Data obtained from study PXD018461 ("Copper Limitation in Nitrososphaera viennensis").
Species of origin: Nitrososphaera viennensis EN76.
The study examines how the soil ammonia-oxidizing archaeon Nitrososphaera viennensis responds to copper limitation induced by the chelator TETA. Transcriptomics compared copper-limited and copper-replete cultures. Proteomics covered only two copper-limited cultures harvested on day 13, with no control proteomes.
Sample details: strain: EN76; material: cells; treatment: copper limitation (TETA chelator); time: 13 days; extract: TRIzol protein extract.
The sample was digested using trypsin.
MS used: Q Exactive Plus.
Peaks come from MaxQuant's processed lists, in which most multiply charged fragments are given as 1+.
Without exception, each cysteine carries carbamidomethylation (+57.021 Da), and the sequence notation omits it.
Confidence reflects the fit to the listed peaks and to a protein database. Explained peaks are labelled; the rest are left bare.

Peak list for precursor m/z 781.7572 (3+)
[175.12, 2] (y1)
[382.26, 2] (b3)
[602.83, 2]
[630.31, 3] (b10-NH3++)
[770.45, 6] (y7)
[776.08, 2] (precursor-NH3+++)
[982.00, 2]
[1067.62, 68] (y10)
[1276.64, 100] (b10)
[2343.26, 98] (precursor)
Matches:
1) KPRPYAERYDPTVPLVTGQR (60%)